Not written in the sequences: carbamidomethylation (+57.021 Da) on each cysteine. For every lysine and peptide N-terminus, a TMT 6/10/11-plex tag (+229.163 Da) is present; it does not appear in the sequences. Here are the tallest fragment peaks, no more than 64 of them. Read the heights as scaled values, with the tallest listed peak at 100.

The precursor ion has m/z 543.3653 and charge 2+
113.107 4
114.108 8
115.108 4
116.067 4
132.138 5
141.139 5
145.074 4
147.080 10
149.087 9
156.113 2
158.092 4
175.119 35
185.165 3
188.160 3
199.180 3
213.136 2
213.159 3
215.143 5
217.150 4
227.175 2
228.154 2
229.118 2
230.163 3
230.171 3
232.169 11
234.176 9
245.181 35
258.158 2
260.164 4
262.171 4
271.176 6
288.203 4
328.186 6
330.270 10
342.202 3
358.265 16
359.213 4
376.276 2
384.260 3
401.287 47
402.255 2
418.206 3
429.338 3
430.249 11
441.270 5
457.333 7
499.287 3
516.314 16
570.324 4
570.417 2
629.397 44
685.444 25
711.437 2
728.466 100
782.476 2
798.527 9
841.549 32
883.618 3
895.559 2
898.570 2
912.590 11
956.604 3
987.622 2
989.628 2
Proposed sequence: none found
Observed mass: 1084.716 Da

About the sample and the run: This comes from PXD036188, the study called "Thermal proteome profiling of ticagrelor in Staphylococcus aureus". The specimen is from Staphylococcus aureus. Recorded for this sample: tmt mix: ticagrelor doses and temperatures (2D thermal proteome profiling). Enzyme: trypsin. The experiment used Q Exactive as its mass spectrometer.